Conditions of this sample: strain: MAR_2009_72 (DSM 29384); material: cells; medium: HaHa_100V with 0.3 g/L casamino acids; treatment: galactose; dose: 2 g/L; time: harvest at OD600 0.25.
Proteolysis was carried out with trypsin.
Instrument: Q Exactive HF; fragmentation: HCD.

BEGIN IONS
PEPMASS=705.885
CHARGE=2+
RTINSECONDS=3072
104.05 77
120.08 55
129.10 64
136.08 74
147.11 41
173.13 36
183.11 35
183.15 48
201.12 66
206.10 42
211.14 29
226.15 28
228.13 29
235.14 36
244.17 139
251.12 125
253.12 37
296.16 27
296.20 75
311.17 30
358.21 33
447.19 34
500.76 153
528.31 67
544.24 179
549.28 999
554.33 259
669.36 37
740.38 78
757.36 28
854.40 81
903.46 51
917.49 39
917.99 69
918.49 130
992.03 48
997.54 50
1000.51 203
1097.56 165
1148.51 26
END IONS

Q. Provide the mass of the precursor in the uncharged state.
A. 1409.755 Da, from (m/z − 1.00728) × 2.

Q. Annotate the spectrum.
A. 147.11 -> y1 +K | 244.17 -> y2 +P | 554.33 -> y5 +PVN | 669.36 -> y6 +D | 903.46 -> y8 +YA | 1000.51 -> y9 +P | 500.76 -> y9²⁺ | 1097.56 -> y10 +P | 549.28 -> y10²⁺ | 201.12 -> b2 +IS | 129.10 -> y1-H2O | 226.15 -> y2-H2O | 183.11 -> b2-H2O | 296.20 -> b3-H2O | 173.13 -> a2 | 183.15 -> int. LP-CO | 211.14 -> int. LP | 311.17 -> int. PVN | 447.19 -> int. PYAD | 544.24 -> int. PPYAD | 136.08 -> imm(Y)

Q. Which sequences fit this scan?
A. {"ISLPPYADPVNPK": "85%", "ISIPPYADPVNPK": "15%"}

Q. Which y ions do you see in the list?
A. y1, y2, y5, y6, y8, y9 and y10.

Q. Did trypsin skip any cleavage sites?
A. The peptide contains none.